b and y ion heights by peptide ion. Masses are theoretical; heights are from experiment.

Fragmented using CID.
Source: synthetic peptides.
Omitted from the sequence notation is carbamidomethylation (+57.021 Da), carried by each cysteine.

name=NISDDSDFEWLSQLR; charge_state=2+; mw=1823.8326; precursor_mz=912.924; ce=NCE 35
peak_mz            RelativeIntensity  label
288.203            8                  y2
315.166            1                  b3
416.262            16                 y3
430.193            2                  b4
466.253            1                  y7^2
503.294            100                y4
539.788            1                  y8^2
545.220            5                  b5
597.301            2                  y9^2
616.378            67                 y5
632.252            7                  b6
640.817            1                  y10^2
747.279            13                 b7
799.360            53                 y13^2
802.457            77                 y6
855.902            13                 y14^2
894.348            33                 b8
931.500            42                 y7
1023.390           34                 b9
1078.568           33                 y8
1193.595           22                 y9
1209.469           33                 b10
1280.627           23                 y10
1322.554           56                 b11
1395.654           15                 y11
1409.586           12                 b12
1510.681           15                 y12
1537.644           12                 b13
1597.713           57                 y13
1650.728           11                 b14

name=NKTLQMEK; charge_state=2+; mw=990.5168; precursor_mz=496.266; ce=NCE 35
peak_mz            RelativeIntensity  label
147.113            2                  y1
229.142            1                  b4^2
243.145            18                 b2
268.131            1                  y4^2
276.155            3                  y2
293.171            1                  b5^2
344.193            7                  b3
358.692            1                  b6^2
375.197            14                 y6^2
407.196            10                 y3
423.213            1                  b7^2
439.244            14                 y7^2
457.277            7                  b4
535.254            7                  y4
585.336            4                  b5
648.339            31                 y5
716.376            5                  b6
749.386            100                y6
845.419            12                 b7
877.481            1                  y7

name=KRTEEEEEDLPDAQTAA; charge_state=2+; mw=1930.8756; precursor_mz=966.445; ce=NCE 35
peak_mz            RelativeIntensity  label
285.203            1                  b2
386.251            1                  b3
390.198            2                  y4
461.235            3                  y5
515.294            3                  b4
516.236            1                  b8^2
573.749            1                  b9^2
576.262            1                  y6
630.291            2                  b10^2
644.336            6                  b5
673.315            45                 y7
678.818            2                  b11^2
736.331            7                  b12^2
771.850            7                  b13^2
773.379            10                 b6
786.399            44                 y8
835.879            30                 b14^2
886.403            45                 b15^2
901.426            3                  y9
902.398            19                 y16^2
902.421            19                 b7
921.921            100                b16^2

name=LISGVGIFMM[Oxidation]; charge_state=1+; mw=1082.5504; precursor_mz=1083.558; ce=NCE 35
peak_mz            RelativeIntensity  label
314.207            1                  b3
371.229            1                  b4
444.162            34                 y3
470.297            2                  b5
527.319            25                 b6
557.246            12                 y4
614.268            37                 y5
640.403            52                 b7
713.336            14                 y6
770.358            46                 y7
787.471            70                 b8
857.390            100                y8
918.512            59                 b9
970.474            2                  y9

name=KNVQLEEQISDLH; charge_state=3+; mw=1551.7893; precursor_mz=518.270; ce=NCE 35
peak_mz            RelativeIntensity  label
156.077            1                  y1
235.640            1                  b4^2
236.114            1                  y4^2
243.145            2                  b2
269.161            6                  y2
292.656            7                  y5^2
342.214            7                  b3
356.685            14                 y6^2
356.703            14                 b6^2
384.188            13                 y3
421.206            21                 y7^2
421.224            21                 b7^2
470.272            17                 b4
471.220            100                y4
485.254            30                 b8^2
485.727            27                 y8^2
541.796            48                 b9^2
542.269            51                 y9^2
583.356            17                 b5
584.304            49                 y5
585.312            32                 b10^2
606.299            5                  y10^2
642.825            8                  b11^2
655.833            2                  y11^2
699.367            3                  b12^2
712.362            32                 y6
712.399            32                 b6
841.405            16                 y7
841.441            16                 b7
969.500            11                 b8
970.448            6                  y8
1082.584           1                  b9
1083.532           1                  y9
1169.616           1                  b10
1211.590           1                  y10
1284.643           1                  b11